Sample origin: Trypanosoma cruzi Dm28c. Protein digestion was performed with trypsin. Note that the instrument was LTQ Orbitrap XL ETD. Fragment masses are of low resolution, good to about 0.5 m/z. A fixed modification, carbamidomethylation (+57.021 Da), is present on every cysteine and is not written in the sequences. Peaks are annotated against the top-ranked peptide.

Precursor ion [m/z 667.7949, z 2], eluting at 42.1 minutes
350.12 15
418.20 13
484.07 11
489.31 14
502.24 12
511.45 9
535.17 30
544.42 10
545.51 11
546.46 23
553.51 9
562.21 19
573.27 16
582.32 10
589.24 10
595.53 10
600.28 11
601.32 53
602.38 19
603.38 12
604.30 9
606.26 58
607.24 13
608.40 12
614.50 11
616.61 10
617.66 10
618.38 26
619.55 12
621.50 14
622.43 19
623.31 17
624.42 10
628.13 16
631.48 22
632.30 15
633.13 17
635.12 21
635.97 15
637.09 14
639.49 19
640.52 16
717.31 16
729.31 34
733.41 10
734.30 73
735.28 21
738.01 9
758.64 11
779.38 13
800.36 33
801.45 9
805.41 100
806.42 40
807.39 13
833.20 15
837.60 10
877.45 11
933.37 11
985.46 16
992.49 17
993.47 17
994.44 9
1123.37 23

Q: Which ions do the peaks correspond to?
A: y3+ (350.12); b4+ (502.24); y5+ (535.17); a5+ (573.27); y6-NH3+ (589.24); b5+ (601.32); b5+ isotope (602.38); y6+ (606.26); y6+ isotope (607.24); y7-NH3+ (717.31); b6+ (729.31); y7+ (734.30); y7+ isotope (735.28); b7+ (800.36); b7+ isotope (801.45); b9+ (985.46); y9+ (993.47); y9+ isotope (994.44)

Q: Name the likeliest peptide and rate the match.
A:
* EIVCVQAGQCGN (almost certain, 99%)

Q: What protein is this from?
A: Tubulin beta chain (P08562), residues 3 to 14; the same sequence is also encoded elsewhere (other genes: 16).

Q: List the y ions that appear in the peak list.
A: y3, y5, y6, y7 and y9.

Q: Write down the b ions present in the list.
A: b4, b5, b6, b7 and b9.